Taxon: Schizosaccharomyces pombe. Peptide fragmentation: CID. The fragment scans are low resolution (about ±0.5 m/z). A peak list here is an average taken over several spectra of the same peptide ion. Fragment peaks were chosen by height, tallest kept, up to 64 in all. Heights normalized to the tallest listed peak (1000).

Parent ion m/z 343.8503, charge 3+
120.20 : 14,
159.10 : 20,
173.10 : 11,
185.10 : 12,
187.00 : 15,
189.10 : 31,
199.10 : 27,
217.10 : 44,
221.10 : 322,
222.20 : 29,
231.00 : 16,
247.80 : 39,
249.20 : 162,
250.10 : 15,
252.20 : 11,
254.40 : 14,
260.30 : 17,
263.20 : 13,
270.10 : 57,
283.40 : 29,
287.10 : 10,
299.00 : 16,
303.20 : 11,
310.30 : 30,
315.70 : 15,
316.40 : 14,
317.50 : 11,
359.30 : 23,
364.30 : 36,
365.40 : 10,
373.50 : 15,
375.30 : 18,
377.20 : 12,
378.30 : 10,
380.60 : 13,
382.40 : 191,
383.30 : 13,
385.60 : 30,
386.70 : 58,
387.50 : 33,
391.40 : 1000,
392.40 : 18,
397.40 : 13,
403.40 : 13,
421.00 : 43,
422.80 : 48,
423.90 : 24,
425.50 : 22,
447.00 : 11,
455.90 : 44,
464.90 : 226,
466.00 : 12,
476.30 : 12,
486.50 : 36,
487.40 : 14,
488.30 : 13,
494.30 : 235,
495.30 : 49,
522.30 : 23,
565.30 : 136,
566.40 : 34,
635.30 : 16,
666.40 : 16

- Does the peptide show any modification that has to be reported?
  No, none.

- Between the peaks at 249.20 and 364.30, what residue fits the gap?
  Gap 115.10: aspartate (D), residue mass 115.03.

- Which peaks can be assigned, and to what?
  y3++ 199.10
a2+ 221.10
y4++ 247.80
b2+ 249.20
y5++ 283.40
b3+ 364.30
b3+ 13C 365.40
y7-H2O++ 382.40
b7++ 385.60
y7++ 391.40
y8++ 464.90
y4+ 494.30
y4+ 13C 495.30
y5+ 565.30
y5+ 13C 566.40

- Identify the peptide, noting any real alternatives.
  #1 TFDTAPHLK, 0.99